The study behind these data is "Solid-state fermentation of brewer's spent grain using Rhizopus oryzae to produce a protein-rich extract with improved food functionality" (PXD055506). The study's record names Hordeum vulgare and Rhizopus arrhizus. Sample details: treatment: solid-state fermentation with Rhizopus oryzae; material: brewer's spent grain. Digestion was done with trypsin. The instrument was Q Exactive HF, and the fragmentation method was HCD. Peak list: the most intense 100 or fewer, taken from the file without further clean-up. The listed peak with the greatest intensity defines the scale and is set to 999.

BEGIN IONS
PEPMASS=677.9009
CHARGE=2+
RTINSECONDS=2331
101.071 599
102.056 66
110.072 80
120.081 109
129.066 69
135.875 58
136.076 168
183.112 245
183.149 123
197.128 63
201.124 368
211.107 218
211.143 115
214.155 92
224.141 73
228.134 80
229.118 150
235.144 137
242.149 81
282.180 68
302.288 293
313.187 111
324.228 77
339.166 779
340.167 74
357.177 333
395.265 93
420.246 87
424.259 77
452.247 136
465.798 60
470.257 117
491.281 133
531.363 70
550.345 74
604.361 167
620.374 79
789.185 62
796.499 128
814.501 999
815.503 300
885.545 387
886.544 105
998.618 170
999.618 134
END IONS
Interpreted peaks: y4+ 420.246, y5+ +A 491.281, y6+ +L 604.361, y8+ +PI 814.501, y9+ +A 885.545, y10+ +L 998.618, b2+ +EV 229.118, b3+ +Q 357.177, b4+ +L 470.257, y8-H2O+ 796.499, b2-H2O+ 211.107, b3-H2O+ 339.166, b4-H2O+ 452.247, a1+ 102.056, a2+ 201.124, internal PI-CO 183.149, internal PI 211.143, internal QL-CO 214.155, internal VQ 228.134, internal QL 242.149, internal LAP 282.180, internal QLA 313.187, internal PIL 324.228, internal LAPI 395.265, Q immonium 101.071, b3-H2O+ iso1 340.167, y8+ iso1 815.503, y9+ iso1 886.544, y10+ iso1 999.618
Interpretation: EVQLAPILATATK
Confidence: secure, 99%
Other contenders: -
Mods: none
Theoretical neutral mass: 1353.7868 Da
Error: +0.4 ppm
Intensity explained: 79%
Cleavages seen: 7 of 12
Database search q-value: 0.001
Observed mass: 1353.787 Da
Residues whose order the peaks leave open: E1-V2, P6-I7, T10-K13